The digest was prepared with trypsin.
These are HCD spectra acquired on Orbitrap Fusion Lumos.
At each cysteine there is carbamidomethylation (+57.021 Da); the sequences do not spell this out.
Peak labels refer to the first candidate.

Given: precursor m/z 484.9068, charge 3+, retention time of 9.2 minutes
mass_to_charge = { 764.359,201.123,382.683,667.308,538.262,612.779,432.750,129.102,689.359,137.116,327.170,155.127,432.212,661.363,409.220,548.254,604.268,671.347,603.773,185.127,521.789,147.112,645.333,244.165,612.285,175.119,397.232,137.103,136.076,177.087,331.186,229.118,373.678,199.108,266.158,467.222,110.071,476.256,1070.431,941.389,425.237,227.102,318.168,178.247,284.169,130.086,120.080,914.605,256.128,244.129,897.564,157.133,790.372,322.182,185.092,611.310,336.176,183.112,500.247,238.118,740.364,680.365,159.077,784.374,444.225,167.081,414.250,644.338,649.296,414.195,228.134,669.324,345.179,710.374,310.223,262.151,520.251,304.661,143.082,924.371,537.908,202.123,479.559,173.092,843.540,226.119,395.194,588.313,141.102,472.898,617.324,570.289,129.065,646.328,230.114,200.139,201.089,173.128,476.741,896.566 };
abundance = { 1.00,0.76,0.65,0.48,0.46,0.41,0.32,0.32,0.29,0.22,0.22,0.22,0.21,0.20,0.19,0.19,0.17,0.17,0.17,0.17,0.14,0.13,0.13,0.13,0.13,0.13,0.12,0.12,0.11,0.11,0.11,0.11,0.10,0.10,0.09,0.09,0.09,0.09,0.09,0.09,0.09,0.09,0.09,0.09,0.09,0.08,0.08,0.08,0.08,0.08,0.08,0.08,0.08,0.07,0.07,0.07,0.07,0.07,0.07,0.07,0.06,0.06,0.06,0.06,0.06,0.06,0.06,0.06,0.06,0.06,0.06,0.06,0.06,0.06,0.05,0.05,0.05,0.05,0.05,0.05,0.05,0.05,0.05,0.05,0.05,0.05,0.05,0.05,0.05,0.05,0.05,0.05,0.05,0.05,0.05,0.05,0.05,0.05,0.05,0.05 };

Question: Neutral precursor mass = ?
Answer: By the relation M = (m/z − 1.00728) × 3, M is 1451.699 Da.

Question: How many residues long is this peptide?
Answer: 12 residues.

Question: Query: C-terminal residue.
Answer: It is arginine (R).

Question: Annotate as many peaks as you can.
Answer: 175.12 -> y1 +R, 262.15 -> y2 +S, 409.22 -> y3 +F, 538.26 -> y4 +E, 667.31 -> y5 +E, 764.36 -> y6 +P, 382.68 -> y6²⁺, 414.25 -> b3 +RKE, 588.31 -> b5 +SS, 689.36 -> b6 +T, 345.18 -> b6²⁺, 520.25 -> y4-H2O, 649.30 -> y5-H2O, 373.68 -> y6-H2O²⁺, 671.35 -> b6-H2O, 336.18 -> b6-H2O²⁺, 661.36 -> a6, 432.21 -> KESS internal, 120.08 -> imm F

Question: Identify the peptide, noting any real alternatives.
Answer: RKESSTPEEFSR
How sure: firm
Alternatives: none

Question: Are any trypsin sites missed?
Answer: 2 skipped, after R1 and K2.

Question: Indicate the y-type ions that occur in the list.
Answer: y1, y2, y3, y4, y5 and y6.

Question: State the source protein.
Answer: Citron Rho-interacting kinase (CIT, O14578), residues 1340 to 1351.

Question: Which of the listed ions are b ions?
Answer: b3, b5 and b6.